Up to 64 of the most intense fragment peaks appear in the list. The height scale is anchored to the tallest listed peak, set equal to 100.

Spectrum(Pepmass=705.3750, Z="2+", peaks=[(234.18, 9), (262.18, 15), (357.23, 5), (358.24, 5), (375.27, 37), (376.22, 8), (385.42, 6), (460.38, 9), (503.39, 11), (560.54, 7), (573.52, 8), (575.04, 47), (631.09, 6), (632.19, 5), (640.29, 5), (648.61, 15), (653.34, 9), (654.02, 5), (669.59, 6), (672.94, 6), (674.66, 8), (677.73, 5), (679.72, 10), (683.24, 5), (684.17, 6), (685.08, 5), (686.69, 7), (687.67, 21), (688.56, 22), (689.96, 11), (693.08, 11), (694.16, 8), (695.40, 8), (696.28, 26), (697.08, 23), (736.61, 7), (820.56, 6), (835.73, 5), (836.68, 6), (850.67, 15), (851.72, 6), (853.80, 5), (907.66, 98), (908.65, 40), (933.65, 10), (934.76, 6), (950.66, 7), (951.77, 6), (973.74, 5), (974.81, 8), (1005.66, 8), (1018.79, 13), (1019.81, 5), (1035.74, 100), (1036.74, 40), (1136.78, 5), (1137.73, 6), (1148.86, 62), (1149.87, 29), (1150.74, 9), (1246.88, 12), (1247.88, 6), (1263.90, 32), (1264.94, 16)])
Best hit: NFLQGNYLEAIK
Conf.: almost certain, 99%
Close rivals: none close
Mods: none
Calculated monoisotopic mass: 1408.7351 Da
Mass error: +0.3 ppm
Bond coverage: 10 of 11
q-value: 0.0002
Precursor neutral mass: 1408.735 Da
Order not fixed by the main ion series: E9-A10
Peak labels: 234.18 [a2], 262.18 [b2], 357.23 [b3-18], 358.24 [b3-17], 375.27 [b3], 376.22 [b3 isotope], 460.38 [y4], 503.39 [b4], 560.54 [b5], 573.52 [y5], 575.04 [y10^2+], 648.61 [y11^2+], 736.61 [y6], 820.56 [b7-17], 850.67 [y7], 851.72 [y7 isotope], 907.66 [y8], 908.65 [y8 isotope], 933.65 [b8-17], 934.76 [b8-17 isotope], 950.66 [b8], 1035.74 [y9], 1036.74 [y9 isotope], 1148.86 [y10], 1149.87 [y10 isotope], 1150.74 [b10], 1246.88 [b11-17], 1247.88 [b11-17 isotope], 1263.90 [b11], 1264.94 [b11 isotope]

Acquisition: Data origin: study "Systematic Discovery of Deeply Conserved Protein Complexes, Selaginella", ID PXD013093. The sample derives from Selaginella moellendorffii. Peptides were produced with trypsin as the protease. Source instrument: Orbitrap Fusion Lumos. Fragment masses are of low resolution, good to about 0.5 m/z.